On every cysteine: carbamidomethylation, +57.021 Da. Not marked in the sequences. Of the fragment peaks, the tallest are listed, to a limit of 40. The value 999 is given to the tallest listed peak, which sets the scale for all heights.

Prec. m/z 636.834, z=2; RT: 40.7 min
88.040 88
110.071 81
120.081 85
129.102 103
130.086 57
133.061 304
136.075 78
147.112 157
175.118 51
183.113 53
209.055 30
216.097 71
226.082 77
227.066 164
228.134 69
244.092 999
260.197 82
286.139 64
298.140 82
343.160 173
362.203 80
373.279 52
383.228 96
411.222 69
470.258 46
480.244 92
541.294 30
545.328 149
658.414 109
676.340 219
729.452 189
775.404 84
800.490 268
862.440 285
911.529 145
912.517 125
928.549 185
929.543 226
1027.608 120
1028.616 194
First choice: (-17.03)-QSVLSVWQSQK
Match probability: 99%
PTMs: cyclisation to pyroglutamate on the N-terminus | Elemental formula: C57H89N15O18 | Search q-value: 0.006 | Order not fixed by the main ion series: Q1-V3, W7-Q8, S9-Q10
Labelled peaks:
88.040 88 ?
110.071 81 ?
120.081 85 ?
129.102 103 y1-H2O
130.086 57 y1-NH3
133.061 304 ?
136.075 78 ?
147.112 157 y1
175.118 51 ?
183.113 53 ?
209.055 30 ?
216.097 71 ?
226.082 77 ?
227.066 164 ?
228.134 69 ?
244.092 999 ?
260.197 82 ?
286.139 64 ?
298.140 82 b3
343.160 173 ?
362.203 80 y3
373.279 52 ?
383.228 96 a4
411.222 69 b4
470.258 46 ?
480.244 92 b5-H2O
541.294 30 ?
545.328 149 ?
658.414 109 ?
676.340 219 y5
729.452 189 ?
775.404 84 y6
800.490 268 ?
862.440 285 y7
911.529 145 ?
912.517 125 ?
928.549 185 ?
929.543 226 ?
1027.608 120 ?
1028.616 194 ?

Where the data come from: Protease used: trypsin. Measured on Q Exactive Plus.